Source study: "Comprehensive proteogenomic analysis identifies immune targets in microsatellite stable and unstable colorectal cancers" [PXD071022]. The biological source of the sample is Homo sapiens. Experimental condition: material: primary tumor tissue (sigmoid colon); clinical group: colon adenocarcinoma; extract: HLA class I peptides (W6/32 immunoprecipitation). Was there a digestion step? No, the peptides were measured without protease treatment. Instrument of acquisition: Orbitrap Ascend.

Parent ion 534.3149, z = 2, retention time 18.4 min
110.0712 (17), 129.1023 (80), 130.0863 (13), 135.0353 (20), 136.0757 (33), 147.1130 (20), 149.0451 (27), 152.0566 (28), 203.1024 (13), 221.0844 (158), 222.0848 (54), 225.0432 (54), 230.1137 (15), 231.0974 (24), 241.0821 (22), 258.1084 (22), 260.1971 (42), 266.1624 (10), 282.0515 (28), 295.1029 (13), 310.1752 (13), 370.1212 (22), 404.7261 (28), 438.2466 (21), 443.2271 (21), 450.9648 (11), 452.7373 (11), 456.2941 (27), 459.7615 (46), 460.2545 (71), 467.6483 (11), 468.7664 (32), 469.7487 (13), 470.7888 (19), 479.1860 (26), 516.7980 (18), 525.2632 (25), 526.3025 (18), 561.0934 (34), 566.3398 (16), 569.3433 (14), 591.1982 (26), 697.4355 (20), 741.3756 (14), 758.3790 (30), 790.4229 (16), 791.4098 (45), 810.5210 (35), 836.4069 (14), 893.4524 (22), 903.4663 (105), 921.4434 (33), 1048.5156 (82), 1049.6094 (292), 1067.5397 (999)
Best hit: QEIKTAHKL
Confidence: 90%
Other contenders: n/a
Matched intensity: 14%
From protein: DENN domain-containing protein 4C (DENND4C, Q5VZ89)
Taxon: Homo sapiens
Measured neutral mass: 1066.615 Da
Peak labels:
110.0712 17 immonium H
129.1023 80 unassigned
130.0863 13 unassigned
135.0353 20 unassigned
136.0757 33 unassigned
147.1130 20 unassigned
149.0451 27 unassigned
152.0566 28 unassigned
203.1024 13 unassigned
221.0844 158 unassigned
222.0848 54 unassigned
225.0432 54 unassigned
230.1137 15 a(2)
231.0974 24 unassigned
241.0821 22 b(2)-NH3
258.1084 22 b(2)
260.1971 42 y(2)
266.1624 10 unassigned
282.0515 28 unassigned
295.1029 13 unassigned
310.1752 13 unassigned
370.1212 22 unassigned
404.7261 28 unassigned
438.2466 21 unassigned
443.2271 21 unassigned
450.9648 11 unassigned
452.7373 11 unassigned
456.2941 27 unassigned
459.7615 46 b(8)-H2O++
460.2545 71 b(8)-NH3++
467.6483 11 unassigned
468.7664 32 b(8)++
469.7487 13 unassigned
470.7888 19 unassigned
479.1860 26 unassigned
516.7980 18 unassigned
525.2632 25 unassigned
526.3025 18 unassigned
561.0934 34 unassigned
566.3398 16 unassigned
569.3433 14 y(5)
591.1982 26 unassigned
697.4355 20 y(6)
741.3756 14 unassigned
758.3790 30 unassigned
790.4229 16 b(7)-H2O
791.4098 45 b(7)-NH3
810.5210 35 y(7)
836.4069 14 unassigned
893.4524 22 unassigned
903.4663 105 unassigned
921.4434 33 unassigned
1048.5156 82 unassigned
1049.6094 292 unassigned
1067.5397 999 unassigned